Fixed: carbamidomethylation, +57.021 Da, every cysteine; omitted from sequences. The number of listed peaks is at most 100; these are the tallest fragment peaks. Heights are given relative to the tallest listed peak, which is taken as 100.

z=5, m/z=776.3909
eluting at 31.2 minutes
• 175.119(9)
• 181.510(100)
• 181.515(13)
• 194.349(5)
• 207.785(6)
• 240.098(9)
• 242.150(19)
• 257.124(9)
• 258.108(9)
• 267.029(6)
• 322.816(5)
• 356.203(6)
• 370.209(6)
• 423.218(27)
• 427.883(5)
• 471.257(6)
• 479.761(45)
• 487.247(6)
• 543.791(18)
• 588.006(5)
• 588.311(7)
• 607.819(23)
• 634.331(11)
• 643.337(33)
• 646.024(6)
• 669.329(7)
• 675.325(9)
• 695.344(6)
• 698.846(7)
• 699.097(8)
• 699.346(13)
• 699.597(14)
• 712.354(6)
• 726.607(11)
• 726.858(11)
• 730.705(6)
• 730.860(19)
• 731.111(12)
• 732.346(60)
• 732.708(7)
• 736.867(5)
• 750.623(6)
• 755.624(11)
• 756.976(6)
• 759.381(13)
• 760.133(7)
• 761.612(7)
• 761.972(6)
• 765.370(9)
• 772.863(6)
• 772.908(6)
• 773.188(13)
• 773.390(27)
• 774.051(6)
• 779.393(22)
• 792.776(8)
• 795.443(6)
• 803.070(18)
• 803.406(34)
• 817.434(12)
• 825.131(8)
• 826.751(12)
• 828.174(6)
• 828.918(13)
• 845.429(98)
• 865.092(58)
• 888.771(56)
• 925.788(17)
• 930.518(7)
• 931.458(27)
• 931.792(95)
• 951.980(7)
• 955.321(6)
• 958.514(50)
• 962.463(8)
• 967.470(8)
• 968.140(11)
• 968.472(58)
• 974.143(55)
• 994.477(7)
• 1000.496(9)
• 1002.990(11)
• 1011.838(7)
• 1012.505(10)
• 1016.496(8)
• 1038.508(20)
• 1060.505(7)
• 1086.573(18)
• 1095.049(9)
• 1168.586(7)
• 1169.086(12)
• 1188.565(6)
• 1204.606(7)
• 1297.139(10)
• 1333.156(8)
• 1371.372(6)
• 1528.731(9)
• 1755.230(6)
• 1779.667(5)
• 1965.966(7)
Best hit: RQASMTGLLQQADAAFLAANYKPDKQSAEGQANLDR
Match confidence: very high, 99%
Error: +0.1 ppm
Share of listed intensity explained: 58%
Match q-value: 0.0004
Source protein: Uncharacterized protein (CHLRE_05g236700v5, A0A2K3DSU5)
Residues: 1173-1208
Protein's organism: Chlamydomonas reinhardtii
Neutral mass: 3876.918 Da
Peak assignments: y1 175.119, internal-LQ 242.150, internal-QQ 257.124, internal-ADA 258.108, b3 356.203, internal-LQQ 370.209, b8^2 423.218, b9^2 479.761, b10^2 543.791, y5 588.311, b11^2 607.819, b12-H2O^2 634.331, b12^2 643.337, b6 675.325, y6-NH3 699.346, b7 732.346, y7 773.390, y21^3 779.393, y22^3 803.070, y22^3 13C 803.406, a8 817.434, y23^3 826.751, y15^2 828.918, b8 845.429, y24^3 865.092, y25^3 888.771, a9 930.518, y26^3 931.458, b9 958.514, y17^2 967.470, y27^3 974.143, y18-NH3^2 994.477, y18^2 1002.990, y28^3 1011.838, y19^2 1038.508, y10 1060.505, b10 1086.573, y20^2 1095.049, y21^2 1168.586, y21^2 13C 1169.086, y11 1188.565, y24^2 1297.139, y14 1528.731

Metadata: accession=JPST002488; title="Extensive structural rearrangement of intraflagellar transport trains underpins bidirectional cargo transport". The specimen is from Chlamydomonas reinhardtii. Proteolytic enzyme: trypsin. Instrument of acquisition: Orbitrap Eclipse.